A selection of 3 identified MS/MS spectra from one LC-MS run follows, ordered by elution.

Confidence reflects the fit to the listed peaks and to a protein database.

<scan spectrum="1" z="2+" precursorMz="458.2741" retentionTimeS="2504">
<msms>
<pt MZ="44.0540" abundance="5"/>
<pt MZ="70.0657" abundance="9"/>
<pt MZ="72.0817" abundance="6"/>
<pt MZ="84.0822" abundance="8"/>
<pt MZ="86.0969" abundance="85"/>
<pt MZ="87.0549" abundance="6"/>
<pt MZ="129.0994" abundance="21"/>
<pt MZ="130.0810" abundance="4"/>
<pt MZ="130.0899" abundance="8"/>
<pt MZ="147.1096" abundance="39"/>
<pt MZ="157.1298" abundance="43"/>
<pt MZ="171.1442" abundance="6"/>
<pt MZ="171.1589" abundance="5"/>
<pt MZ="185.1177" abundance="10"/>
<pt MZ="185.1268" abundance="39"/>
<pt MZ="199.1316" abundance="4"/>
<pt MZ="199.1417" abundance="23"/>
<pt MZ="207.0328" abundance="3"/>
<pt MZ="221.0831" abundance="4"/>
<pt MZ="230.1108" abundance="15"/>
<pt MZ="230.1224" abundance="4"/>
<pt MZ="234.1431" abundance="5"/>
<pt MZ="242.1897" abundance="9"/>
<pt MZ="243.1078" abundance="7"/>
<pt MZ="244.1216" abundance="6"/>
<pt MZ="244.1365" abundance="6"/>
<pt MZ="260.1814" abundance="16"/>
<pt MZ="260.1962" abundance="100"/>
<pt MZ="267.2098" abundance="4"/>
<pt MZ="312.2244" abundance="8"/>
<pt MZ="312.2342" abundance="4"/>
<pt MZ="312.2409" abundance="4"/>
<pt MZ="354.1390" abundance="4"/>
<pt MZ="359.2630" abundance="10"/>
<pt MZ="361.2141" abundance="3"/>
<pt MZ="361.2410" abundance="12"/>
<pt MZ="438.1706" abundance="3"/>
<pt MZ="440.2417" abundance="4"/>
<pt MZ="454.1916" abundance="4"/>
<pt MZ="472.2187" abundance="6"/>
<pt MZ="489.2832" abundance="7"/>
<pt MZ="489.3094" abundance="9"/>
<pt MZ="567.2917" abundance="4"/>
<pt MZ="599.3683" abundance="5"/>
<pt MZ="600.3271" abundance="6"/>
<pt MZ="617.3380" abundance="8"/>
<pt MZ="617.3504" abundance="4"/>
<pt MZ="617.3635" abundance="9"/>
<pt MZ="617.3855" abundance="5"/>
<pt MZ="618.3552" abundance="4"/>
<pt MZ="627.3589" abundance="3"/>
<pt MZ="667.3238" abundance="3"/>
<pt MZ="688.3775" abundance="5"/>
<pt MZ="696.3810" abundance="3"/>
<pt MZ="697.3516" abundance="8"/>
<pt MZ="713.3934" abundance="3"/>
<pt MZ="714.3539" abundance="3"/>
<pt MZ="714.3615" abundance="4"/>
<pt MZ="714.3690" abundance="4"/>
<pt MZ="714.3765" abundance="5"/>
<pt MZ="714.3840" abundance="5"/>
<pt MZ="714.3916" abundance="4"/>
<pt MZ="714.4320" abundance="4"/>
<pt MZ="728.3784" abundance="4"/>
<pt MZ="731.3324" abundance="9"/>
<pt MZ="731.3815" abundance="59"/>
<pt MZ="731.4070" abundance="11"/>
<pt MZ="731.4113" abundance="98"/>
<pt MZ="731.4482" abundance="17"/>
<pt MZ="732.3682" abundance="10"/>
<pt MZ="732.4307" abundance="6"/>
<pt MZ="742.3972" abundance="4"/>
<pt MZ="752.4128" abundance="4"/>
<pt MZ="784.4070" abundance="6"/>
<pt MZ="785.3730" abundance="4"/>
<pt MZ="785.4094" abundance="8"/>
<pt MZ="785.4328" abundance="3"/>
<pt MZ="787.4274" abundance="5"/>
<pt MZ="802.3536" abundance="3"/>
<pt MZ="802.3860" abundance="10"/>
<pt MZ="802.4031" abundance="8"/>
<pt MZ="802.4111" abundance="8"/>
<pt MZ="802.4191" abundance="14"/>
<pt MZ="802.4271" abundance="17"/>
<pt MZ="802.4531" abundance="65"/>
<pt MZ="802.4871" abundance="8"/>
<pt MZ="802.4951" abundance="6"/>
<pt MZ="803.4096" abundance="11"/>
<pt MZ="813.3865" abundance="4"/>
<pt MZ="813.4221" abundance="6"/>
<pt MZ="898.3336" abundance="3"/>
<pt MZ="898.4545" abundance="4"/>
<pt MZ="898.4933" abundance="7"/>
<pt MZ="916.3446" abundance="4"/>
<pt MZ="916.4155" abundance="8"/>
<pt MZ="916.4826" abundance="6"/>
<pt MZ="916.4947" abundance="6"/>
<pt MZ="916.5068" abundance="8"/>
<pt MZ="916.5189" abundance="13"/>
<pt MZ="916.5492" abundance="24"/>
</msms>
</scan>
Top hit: LANQQTLK [99%]
Peaks accounted for: 147.1096 y1 +K, 260.1962 y2 +L, 361.2410 y3 +T, 489.3094 y4 +Q, 617.3635 y5 +Q, 731.4070 y6 +N, 802.4531 y7 +A, 185.1268 b2 +LA, 129.0994 y1-18, 130.0899 y1-17, 242.1897 y2-18, 599.3683 y5-18, 600.3271 y5-17, 713.3934 y6-18, 714.3765 y6-17, 784.4070 y7-18, 785.4094 y7-17, 752.4128 b7-17, 157.1298 a2, 472.2187 int(NQQT), 84.0822 Imm-K-17, 86.0969 Imm-L/I, 87.0549 Imm-N

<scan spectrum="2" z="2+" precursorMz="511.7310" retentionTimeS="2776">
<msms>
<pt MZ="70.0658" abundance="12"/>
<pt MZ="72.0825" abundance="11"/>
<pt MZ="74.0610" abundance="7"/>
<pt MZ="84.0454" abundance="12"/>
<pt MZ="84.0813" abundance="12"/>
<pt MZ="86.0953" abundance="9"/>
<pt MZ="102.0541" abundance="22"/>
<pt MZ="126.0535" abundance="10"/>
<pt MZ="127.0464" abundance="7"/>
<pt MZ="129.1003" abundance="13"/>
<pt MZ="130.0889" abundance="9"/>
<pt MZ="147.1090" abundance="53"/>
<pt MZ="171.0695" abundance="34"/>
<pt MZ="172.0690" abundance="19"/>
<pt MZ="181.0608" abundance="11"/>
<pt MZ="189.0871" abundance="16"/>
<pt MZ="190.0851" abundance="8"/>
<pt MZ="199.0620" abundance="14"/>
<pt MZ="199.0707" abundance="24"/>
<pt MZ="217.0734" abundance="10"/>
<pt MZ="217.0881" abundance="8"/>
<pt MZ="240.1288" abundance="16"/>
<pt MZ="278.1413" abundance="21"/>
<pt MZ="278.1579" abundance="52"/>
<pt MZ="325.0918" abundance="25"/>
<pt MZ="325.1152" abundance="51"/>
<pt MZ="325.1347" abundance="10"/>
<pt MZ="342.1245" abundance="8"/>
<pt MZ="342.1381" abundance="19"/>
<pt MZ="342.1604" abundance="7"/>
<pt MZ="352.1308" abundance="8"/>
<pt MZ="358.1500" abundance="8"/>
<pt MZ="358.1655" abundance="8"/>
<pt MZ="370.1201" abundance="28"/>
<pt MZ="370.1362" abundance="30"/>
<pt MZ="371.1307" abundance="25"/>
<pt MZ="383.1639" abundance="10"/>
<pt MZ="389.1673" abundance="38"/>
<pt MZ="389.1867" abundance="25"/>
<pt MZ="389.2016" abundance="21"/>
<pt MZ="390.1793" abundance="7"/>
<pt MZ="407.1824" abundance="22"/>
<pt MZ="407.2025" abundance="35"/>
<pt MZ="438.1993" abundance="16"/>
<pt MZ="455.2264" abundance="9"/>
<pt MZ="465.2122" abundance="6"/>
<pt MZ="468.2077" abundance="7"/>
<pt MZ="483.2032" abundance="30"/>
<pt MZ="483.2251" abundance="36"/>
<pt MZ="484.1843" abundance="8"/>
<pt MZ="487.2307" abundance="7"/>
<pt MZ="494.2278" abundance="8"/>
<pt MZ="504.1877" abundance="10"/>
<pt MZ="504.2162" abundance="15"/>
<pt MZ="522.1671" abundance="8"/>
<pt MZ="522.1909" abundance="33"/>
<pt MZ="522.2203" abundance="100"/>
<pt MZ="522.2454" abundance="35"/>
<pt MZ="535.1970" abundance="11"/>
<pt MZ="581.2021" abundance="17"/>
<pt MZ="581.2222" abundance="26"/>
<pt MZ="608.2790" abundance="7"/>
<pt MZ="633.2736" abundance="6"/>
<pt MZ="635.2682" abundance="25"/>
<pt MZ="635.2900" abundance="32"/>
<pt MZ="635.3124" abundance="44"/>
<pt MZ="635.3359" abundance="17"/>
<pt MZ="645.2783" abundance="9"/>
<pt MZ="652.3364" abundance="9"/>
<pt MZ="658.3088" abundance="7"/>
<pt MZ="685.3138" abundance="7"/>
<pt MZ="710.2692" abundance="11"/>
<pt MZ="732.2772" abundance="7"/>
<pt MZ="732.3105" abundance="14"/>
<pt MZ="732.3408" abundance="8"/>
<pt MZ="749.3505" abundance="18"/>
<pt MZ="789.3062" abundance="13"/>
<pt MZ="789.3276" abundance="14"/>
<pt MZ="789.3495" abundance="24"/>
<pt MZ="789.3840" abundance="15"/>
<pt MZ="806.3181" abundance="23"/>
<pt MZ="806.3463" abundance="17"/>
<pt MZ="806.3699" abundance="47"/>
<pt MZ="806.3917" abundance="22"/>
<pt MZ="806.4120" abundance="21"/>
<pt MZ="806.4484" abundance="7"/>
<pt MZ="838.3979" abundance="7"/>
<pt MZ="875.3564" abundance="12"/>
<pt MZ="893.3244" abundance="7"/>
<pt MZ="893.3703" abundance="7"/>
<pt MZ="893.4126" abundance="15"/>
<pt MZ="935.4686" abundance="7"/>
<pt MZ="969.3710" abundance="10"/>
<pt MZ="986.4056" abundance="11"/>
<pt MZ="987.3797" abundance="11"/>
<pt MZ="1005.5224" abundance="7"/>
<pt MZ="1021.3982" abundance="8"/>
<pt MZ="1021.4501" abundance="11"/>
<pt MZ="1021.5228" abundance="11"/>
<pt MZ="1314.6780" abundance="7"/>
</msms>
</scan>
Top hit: ESGNLDEMK [99%]
Peaks accounted for: 147.1090 y1 +K, 278.1579 y2 +M, 407.2025 y3 +E, 522.2203 y4 +D, 635.3124 y5 +L, 749.3505 y6 +N, 806.3699 y7 +G, 893.4126 y8 +S, 217.0881 b2 +ES, 129.1003 y1-18, 130.0889 y1-17, 389.1867 y3-18, 390.1793 y3-17, 504.2162 y4-18, 732.3105 y6-17, 789.3495 y7-17, 438.1993 y8-18^2+, 199.0707 b2-18, 370.1362 b4-18, 371.1307 b4-17, 483.2251 b5-18, 102.0541 a1, 189.0871 a2, 358.1655 int(LDE), 84.0454 Imm-E-18, 84.0813 Imm-K-17, 86.0953 Imm-L/I

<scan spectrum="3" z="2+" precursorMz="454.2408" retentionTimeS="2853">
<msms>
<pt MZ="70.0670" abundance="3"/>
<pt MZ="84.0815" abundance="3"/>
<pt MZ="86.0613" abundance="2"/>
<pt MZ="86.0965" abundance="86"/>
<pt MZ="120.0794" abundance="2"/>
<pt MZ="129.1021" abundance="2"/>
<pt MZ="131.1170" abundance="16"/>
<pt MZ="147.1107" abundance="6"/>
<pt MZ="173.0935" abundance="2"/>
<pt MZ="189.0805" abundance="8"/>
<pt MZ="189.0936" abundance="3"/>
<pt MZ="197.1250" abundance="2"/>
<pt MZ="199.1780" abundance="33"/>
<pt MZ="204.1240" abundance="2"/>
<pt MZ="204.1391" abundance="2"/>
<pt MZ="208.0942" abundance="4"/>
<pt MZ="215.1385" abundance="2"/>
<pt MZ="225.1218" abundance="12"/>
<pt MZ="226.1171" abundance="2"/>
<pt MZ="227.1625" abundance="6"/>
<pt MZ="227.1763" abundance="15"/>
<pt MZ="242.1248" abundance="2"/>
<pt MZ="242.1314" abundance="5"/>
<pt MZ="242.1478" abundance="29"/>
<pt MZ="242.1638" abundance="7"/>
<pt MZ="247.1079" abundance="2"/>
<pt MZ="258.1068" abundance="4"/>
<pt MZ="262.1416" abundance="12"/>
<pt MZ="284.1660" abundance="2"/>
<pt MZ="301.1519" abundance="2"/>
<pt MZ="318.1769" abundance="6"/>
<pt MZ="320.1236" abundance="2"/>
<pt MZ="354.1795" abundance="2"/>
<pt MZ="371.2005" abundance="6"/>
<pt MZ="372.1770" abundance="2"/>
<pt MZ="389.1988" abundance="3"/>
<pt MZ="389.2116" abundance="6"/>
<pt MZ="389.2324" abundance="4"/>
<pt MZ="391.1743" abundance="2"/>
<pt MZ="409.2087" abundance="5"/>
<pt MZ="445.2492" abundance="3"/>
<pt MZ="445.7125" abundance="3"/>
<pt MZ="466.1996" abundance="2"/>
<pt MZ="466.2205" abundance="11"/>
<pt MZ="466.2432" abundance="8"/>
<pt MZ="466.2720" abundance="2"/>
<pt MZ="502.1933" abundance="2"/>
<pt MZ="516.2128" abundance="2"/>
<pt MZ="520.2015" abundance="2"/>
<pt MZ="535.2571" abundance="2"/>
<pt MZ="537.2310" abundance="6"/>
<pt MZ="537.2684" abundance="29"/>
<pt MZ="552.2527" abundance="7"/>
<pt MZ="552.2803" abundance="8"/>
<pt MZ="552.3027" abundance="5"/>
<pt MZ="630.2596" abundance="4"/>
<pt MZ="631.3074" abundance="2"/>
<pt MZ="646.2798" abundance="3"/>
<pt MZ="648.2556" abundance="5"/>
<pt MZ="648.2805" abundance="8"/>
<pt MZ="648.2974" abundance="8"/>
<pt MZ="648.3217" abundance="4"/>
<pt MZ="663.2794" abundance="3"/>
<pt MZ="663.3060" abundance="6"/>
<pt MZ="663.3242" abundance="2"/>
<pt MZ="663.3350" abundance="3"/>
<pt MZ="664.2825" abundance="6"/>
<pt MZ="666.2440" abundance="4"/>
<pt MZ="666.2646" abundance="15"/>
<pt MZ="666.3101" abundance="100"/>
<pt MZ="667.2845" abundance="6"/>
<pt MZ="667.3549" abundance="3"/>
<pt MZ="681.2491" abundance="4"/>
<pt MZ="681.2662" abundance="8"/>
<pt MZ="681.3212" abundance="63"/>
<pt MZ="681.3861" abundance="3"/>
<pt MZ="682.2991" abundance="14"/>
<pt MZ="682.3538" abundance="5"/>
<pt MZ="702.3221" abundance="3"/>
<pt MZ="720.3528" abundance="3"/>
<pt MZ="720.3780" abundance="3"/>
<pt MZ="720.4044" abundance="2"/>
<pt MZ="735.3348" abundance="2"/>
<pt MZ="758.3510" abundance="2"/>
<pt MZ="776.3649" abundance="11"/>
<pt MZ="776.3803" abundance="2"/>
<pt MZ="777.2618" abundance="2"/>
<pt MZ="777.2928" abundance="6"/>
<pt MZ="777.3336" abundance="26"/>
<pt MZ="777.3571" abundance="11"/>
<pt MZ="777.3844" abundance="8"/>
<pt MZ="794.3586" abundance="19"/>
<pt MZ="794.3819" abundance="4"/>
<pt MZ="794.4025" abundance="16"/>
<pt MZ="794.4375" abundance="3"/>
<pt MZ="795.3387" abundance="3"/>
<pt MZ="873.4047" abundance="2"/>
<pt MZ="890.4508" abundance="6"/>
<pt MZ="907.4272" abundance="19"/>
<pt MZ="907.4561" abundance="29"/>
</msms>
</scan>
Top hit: LIEYANGK [99%]
Peaks accounted for: 147.1107 y1 +K, 204.1391 y2 +G, 318.1769 y3 +N, 389.2116 y4 +A, 552.2803 y5 +Y, 681.3212 y6 +E, 794.4025 y7 +I, 227.1763 b2 +LI, 129.1021 y1-18, 301.1519 y3-17, 371.2005 y4-18, 535.2571 y5-17, 663.3060 y6-18, 664.2825 y6-17, 776.3803 y7-18, 777.3844 y7-17, 389.1988 y7-17^2+, 199.1780 a2, 445.2492 parent-18^2+, 84.0815 Imm-K-17, 86.0965 Imm-L/I

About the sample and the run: Cells removed by repeated centrifugation and 0.45 µm filtration; vesicles pelleted by ultracentrifugation. Pellets lysed by pressure in n-propanol/ammonium bicarbonate; pressure-cycling trypsin digestion; C18 nano-LC 180 min gradient, TripleTOF 5600 data-dependent MS/MS. The sample: organism: Lactobacillus reuteri; strain: ATCC 23272; material: cell pellet; time: 60 h growth; medium: MRS broth, anaerobic. The protease used was trypsin. The instrument in this experiment was TripleTOF 5600.